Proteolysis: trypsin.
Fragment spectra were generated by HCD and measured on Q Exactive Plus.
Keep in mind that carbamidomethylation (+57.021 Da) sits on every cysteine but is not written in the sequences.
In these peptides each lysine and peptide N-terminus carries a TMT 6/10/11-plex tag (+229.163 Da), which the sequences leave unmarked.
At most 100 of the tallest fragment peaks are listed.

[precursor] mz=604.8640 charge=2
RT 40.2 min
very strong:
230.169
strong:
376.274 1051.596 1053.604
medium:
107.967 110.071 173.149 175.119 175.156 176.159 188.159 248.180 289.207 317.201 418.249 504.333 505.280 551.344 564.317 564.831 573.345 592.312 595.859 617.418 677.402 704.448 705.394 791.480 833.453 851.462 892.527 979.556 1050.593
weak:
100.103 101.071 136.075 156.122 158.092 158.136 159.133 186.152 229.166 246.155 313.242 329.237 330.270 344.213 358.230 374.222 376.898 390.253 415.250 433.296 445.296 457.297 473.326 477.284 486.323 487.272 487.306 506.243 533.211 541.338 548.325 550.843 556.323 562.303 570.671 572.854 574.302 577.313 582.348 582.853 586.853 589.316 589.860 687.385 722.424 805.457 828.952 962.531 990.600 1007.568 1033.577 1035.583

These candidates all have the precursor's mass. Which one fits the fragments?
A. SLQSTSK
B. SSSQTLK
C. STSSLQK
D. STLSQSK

C.

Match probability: 99%
Labelled peaks: 376.274 (y1 +K); 504.333 (y2 +Q); 617.418 (y3 +L); 704.448 (y4 +S); 791.480 (y5 +S); 892.527 (y6 +T); 317.201 (b1 +S); 418.249 (b2 +T); 505.280 (b3 +S); 592.312 (b4 +S); 705.394 (b5 +L); 833.453 (b6 +Q); 486.323 (y2-18); 487.306 (y2-17); 344.213 (y4-17^2+); 487.272 (b3-18); 574.302 (b4-18); 687.385 (b5-18); 289.207 (a1); 390.253 (a2); 477.284 (a3); 564.317 (a4); 677.402 (a5); 805.457 (a6); 595.859 (p-18^2+); 101.071 (immonium Q); 230.169 (tag ion)